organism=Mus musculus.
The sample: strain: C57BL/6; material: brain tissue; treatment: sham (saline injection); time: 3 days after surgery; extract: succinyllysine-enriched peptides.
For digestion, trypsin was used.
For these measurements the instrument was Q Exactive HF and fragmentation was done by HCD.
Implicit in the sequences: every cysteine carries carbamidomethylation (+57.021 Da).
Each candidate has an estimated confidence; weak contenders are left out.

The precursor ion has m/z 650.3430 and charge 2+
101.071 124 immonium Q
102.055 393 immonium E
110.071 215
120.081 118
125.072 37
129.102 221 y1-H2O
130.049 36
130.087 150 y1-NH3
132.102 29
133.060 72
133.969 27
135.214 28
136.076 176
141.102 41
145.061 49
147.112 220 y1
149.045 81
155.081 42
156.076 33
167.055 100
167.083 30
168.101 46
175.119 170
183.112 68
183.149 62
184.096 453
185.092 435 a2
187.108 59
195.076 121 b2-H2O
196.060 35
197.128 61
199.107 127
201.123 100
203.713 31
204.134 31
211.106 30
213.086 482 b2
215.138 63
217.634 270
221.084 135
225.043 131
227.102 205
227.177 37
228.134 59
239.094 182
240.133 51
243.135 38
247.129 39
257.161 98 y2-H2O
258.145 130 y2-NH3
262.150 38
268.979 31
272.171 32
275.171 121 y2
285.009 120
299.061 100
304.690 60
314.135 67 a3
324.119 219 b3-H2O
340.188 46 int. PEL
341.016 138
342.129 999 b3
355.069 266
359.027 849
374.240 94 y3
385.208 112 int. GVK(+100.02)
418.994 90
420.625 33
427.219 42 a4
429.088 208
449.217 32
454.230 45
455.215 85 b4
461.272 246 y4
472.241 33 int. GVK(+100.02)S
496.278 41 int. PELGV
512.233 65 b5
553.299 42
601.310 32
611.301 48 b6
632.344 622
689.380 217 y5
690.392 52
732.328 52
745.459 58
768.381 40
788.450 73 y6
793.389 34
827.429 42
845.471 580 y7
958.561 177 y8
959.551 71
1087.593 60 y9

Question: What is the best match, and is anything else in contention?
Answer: DPELGVK(+100.02)SVQK, probability 99%

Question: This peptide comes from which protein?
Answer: Elongation factor Tu, mitochondrial (Tufm, Q8BFR5), residues 228 to 238.

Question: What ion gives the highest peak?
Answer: The peak at m/z 342.129 is the ion b3, which here means the first 3 residues (DPE), charge 1+.